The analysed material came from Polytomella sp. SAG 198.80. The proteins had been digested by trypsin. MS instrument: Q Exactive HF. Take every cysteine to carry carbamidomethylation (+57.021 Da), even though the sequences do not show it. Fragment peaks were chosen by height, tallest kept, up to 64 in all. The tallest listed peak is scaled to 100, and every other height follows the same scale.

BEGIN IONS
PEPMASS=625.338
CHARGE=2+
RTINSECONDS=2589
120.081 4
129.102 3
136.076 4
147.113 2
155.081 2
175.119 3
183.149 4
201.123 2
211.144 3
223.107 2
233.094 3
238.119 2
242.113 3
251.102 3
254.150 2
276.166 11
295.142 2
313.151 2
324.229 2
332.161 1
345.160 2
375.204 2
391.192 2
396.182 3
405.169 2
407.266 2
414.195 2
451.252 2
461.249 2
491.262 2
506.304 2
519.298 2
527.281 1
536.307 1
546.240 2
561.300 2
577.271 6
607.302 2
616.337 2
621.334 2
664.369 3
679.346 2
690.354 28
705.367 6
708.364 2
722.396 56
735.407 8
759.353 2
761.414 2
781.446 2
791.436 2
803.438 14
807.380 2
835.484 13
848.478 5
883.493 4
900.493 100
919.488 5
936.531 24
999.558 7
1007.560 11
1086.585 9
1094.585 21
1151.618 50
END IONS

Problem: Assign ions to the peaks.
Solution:
900.493: y7
690.354: y5
803.438: y6
276.166: y2
1086.585: y9
999.558: y8
577.271: y4
183.149: internal PI-CO
136.076: immonium Y
211.144: internal PI
233.094: b2-H2O
175.119: y1
251.102: b2
391.192: y3
324.229: internal PIL
223.107: a2
332.161: b3-H2O

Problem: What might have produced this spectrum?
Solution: {"YSVPILWDTR": 0.90}
Likely interfering peptide: PGSATLPFFGVR [z=2] - b2 155.081, b3 242.113, b4 313.151, b5 414.195, b6 527.281, y6 722.396, y7 835.484, y8 936.531, y9 1007.560, y11 1151.618